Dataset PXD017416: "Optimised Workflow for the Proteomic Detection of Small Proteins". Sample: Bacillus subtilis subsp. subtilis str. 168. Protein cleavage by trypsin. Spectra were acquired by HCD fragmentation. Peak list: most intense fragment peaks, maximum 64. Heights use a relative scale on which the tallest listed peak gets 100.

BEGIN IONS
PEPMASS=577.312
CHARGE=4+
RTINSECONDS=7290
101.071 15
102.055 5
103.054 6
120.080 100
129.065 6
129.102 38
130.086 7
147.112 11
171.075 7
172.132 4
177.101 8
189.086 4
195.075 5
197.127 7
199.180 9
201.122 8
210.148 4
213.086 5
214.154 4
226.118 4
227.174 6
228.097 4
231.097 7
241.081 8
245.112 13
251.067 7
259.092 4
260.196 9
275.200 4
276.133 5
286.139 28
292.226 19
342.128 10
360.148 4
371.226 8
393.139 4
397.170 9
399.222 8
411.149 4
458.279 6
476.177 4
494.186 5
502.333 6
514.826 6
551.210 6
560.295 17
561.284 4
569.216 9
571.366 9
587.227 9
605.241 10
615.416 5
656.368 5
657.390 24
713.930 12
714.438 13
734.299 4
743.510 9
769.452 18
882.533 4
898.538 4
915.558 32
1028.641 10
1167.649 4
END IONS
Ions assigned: immonium Q (101.071); a1 (102.055); immonium F (120.080); y1-H2O (129.102); y1-NH3 (130.086); y1 (147.112); internal-TS-H2O (171.075); internal-TS (189.086); internal-LI-CO (199.180); internal-LI (227.174); a2 (231.097); b2-H2O (241.081); b2 (259.092); y2 (260.196); internal-FQ (276.133); internal-LGD (286.139); b3-H2O (342.128); internal-LGDL (399.222); y8 2+ (458.279); y4 (502.333); y9 2+ (514.826); y10 2+ (571.366); b6-H2O (587.227); b6 (605.241); y5 (615.416); y12 2+ (657.390); y13 2+ (713.930); y13 2+ iso1 (714.438); b7-H2O (734.299); y6 (743.510); y14-NH3 2+ (769.452); y8-NH3 (898.538); y8 (915.558); y9 (1028.641)
Proposed peptide: EETSTGFQLGDLIGDKLNKLK
Confidence: 0.99
Modifications: none | Calculated mass: 2305.2165 Da | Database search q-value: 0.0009 | Protein: Small ribosomal subunit protein bS1 homolog (ypfD, P38494) | Residues: 362-382 | Measured neutral mass: 2305.219 Da | Order not fixed by the main ion series: T3-G6, F7-Q8, G10-D11, G14-D15, N18-K19